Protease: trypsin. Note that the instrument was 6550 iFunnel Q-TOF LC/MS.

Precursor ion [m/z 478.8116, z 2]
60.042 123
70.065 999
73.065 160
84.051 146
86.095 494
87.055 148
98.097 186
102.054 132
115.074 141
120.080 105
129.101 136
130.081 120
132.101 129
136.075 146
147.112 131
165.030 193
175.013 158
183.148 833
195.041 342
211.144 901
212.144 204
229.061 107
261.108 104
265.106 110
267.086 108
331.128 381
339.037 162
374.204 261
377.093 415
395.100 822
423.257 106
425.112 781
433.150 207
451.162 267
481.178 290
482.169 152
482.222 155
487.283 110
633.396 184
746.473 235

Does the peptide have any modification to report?
No, none.

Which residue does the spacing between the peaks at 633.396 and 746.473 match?
The gap comes to 113.077. The residue that fits is leucine or isoleucine (L/I), residue mass 113.084.

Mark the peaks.
y1 = 147.112, y3 = 423.257, y5 = 633.396, y6 = 746.473, b2 = 211.144, y1-H2O = 129.101, a2 = 183.148, int PIY = 374.204, immonium P = 70.065, immonium L/I = 86.095, immonium Y = 136.075

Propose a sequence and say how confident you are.
PILPIYLK - 95%

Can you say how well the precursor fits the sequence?
The expected m/z is 478.8126, making the error -2.1 ppm.

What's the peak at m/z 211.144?
m/z 211.144 is assigned as b2, that is, the first 2 residues (PI), charge 1+.

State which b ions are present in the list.
b2.

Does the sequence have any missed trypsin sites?
Zero.